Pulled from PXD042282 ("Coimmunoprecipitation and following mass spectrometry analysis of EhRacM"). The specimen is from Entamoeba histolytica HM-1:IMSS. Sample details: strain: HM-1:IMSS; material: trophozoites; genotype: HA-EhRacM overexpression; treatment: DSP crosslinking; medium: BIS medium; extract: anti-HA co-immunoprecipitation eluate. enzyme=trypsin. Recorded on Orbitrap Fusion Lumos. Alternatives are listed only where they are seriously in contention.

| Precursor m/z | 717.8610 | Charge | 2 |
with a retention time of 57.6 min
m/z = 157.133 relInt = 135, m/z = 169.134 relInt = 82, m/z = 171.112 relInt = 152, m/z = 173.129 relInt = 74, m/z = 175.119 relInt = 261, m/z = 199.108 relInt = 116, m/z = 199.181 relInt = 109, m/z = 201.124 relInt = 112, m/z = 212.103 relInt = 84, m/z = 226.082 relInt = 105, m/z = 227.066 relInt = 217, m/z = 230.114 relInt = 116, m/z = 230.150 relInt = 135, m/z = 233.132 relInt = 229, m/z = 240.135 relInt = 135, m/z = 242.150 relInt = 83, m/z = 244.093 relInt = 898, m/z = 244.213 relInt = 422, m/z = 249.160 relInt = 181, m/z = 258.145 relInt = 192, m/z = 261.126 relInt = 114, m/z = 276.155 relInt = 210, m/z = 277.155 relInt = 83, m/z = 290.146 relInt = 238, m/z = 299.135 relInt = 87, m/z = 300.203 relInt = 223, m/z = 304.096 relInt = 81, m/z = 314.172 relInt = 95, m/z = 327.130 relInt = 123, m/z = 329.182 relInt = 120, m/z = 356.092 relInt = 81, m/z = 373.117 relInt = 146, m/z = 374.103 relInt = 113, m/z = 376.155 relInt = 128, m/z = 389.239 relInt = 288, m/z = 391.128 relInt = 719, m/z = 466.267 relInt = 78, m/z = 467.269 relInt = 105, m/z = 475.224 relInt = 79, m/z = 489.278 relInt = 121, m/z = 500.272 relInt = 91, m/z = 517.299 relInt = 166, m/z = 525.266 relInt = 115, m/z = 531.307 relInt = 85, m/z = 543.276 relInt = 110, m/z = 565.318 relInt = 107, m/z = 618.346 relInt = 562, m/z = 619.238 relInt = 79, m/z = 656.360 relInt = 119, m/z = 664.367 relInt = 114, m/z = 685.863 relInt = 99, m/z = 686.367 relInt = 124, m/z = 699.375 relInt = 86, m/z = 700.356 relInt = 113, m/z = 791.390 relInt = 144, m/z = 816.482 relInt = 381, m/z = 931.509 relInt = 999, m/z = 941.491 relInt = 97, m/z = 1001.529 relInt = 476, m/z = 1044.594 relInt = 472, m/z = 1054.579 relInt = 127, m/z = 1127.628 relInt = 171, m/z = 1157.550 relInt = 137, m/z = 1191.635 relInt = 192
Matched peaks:
* 276.155 = y2 +EK
* 389.239 = y3 +I
* 517.299 = y4 +Q
* 618.346 = y5 +T
* 816.482 = y7 +VV
* 931.509 = y8 +D
* 1044.594 = y9 +I
* 1191.635 = y10 +M(+15.99)
* 244.093 = b2 +DQ
* 391.128 = b3 +M(+15.99)
* 619.238 = b5 +ID
* 258.145 = y2-H2O
* 500.272 = y4-NH3
* 1127.628 = y10-CH4SO
* 226.082 = b2-H2O
* 227.066 = b2-NH3
* 327.130 = b3-CH4SO
* 373.117 = b3-H2O
* 374.103 = b3-NH3
* 685.863 = precursor-CH4SO^2+
* 173.129 = internal VT-CO
* 201.124 = internal VT
* 212.103 = internal TQ-H2O
* 230.114 = internal TQ
* 233.132 = internal M(+15.99)I-CO
* 242.150 = internal QI
* 261.126 = internal M(+15.99)I
* 314.172 = internal DVV
* 329.182 = internal VTQ
* 376.155 = internal M(+15.99)ID
* 475.224 = internal M(+15.99)IDV
* 686.367 = precursor-CH4SO^2+ iso1
Ranked matches: {"DQM(+15.99)IDVVTQIEK": "99%"}
Share of listed intensity explained: 62%; Species: Entamoeba histolytica; Precursor neutral mass: 1433.707 Da; Order not fixed by the main ion series: D1-Q2, E11-K12